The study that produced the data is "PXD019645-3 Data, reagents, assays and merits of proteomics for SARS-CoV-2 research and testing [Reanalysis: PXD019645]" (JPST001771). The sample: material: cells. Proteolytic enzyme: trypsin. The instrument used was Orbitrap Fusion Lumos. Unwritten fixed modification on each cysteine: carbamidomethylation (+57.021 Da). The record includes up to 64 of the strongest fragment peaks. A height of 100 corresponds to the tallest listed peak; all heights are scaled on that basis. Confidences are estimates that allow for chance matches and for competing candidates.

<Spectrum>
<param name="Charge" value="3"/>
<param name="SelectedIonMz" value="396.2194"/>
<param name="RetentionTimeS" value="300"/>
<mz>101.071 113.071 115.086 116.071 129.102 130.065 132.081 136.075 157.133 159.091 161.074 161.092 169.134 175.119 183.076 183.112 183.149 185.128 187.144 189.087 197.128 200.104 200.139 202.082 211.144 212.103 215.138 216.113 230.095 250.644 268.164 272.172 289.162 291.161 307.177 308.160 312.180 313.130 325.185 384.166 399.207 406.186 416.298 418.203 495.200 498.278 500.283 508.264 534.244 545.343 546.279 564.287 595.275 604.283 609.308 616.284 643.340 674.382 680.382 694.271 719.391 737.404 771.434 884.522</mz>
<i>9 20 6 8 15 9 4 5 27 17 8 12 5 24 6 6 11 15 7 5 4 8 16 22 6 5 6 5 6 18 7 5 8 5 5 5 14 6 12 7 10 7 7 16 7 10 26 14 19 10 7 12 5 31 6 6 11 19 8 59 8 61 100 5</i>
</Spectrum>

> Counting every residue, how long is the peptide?
Its length is 10 residues.

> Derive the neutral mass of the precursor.
From (m/z − 1.00728) × 3 we get 1185.636 Da.

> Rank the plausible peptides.
TSNLPEELRK (very strong)

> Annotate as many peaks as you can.
129.10,y1-H2O
161.09,a2
189.09,b2
200.14,y3-NH3 2+
325.19,NLP internal
416.30,y3
545.34,y4
674.38,y5
771.43,y6
884.52,y7

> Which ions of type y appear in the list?
y3, y4, y5, y6 and y7.

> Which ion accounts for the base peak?
At m/z 771.434 the ion is y6, which denotes the last 6 residues (PEELRK), charge 1+.

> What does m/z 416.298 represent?
The peak at m/z 416.298 is y3: the last 3 residues (LRK), charge 1+.

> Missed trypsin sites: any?
The missed-cleavage count is 1, with no cut after R9.